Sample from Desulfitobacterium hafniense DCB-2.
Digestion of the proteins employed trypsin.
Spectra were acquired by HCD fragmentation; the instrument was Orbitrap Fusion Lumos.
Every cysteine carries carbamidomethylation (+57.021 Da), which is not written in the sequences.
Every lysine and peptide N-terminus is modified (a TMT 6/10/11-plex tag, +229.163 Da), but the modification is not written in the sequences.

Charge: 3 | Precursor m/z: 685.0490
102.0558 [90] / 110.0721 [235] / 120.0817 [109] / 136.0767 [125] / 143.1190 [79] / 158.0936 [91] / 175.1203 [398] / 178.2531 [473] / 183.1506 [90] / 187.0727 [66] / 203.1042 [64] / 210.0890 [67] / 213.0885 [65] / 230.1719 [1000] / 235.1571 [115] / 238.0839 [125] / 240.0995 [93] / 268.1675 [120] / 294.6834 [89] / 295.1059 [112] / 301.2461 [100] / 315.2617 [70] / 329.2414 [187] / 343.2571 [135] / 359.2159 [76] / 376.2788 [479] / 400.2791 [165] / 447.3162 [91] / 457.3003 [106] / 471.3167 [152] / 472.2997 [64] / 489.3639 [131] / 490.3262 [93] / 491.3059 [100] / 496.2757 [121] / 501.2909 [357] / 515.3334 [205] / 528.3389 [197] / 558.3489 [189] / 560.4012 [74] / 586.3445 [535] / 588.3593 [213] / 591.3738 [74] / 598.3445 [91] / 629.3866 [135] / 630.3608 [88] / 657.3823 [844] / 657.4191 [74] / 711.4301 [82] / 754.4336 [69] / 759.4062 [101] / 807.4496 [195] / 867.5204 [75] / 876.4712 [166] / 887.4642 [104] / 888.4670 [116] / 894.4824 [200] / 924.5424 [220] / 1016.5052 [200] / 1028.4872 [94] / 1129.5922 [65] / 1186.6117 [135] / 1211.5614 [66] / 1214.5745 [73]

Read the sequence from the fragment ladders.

With a charge of 3+, the precursor at m/z 685.0490 amounts to 2052.125 Da as a neutral molecule.

y series, C-terminal end first, starting from the mass of water plus a proton (19.018):
y1 175.1203: +156.1025 = R
y? 515.3334: +340.2131 = a gap that this step does not resolve
y? 630.3608: +115.0274 = D
y? 759.4062: +129.0454 = E
y? 887.4642: +128.0580 = Q
y? 1016.5052: +129.0410 = E
y? 1129.5922: +113.0870 = L/I
y? 1186.6117: +57.0195 = G
From the end of the y ladder to the whole peptide (MH+): 866.52 = a gap that this step does not resolve

In the b series, reading runs from the N-terminus and begins at a proton (1.007):
b1 329.2414: +328.2341 = V with the terminal +229.16
b2 400.2791: +71.0377 = A
b3 471.3167: +71.0376 = A
b4 528.3389: +57.0222 = G
b5 657.3823: +129.0434 = E
b6 754.4336: +97.0513 = P
b7 867.5204: +113.0868 = L/I
b8 924.5424: +57.0220 = G

What the steps support is VAAGEPLGLEQED[340.2131 Da]R; they leave the rest open. L stands for leucine or isoleucine, which have the same mass.

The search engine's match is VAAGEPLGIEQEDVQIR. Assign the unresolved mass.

VQI accounts for the 340.2131 gap (calc. 340.211).
The whole peptide comes to 2052.105 Da, against 2052.125 measured.

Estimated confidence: 99%
Peak annotations: y1+ = 175.12, y4+ = 515.33, y5+ = 630.36, y6+ = 759.41, y7+ = 887.46, y8+ = 1016.51, y9+ = 1129.59, y10+ = 1186.61, b1+ = 329.24, b2+ = 400.28, b3+ = 471.32, b4+ = 528.34, b5+ = 657.38, b6+ = 754.43, b7+ = 867.52, b8+ = 924.54, y1-NH3+ = 158.09, a1+ = 301.25, a5+ = 629.39, int. PLG = 268.17, imm(E) = 102.06, tag ion = 230.17, y7+ 13C = 888.47